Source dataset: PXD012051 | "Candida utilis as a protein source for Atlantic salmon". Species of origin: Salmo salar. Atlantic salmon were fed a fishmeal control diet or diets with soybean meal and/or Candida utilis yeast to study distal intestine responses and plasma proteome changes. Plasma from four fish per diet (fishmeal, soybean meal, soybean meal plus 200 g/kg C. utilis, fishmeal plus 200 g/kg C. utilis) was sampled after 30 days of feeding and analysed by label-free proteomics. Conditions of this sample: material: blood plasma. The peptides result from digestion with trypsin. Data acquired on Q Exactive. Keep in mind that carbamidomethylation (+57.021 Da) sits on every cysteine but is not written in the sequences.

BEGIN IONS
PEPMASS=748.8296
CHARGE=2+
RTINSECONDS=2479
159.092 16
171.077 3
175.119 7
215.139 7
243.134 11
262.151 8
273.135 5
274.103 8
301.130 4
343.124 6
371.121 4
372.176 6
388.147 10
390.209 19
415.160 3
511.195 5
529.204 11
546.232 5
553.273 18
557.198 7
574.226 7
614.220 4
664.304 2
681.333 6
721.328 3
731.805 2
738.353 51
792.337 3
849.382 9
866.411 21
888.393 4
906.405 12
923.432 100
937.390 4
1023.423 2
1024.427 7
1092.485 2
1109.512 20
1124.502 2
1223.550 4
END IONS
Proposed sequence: TGDNWGQGQYGASR
Match probability: 99%
PTMs: none
Calculated mass: 1495.6440 Da
Mass error: +0.4 ppm
Matched intensity: 82%
Bonds covered: 10 of 13
Organism: Salmo salar
Neutral mass: 1495.645 Da
Residues the ladder does not order: T1-D3, G11-A12
Interpreted peaks:
mz,ion
159.092,Imm-W
175.119,y1
262.151,y2
273.135,internal-NW-CO
274.103,b3
301.130,internal-NW
371.121,b4-NH3
388.147,b4
390.209,y4
546.232,a5
553.273,y5
557.198,b5-NH3
574.226,b5
614.220,b6-NH3
664.304,y6-NH3
681.333,y6
721.328,y7-NH3
738.353,y7
849.382,y8-NH3
866.411,y8
906.405,y9-NH3
923.432,y9
1092.485,y10-NH3
1109.512,y10
1223.550,y11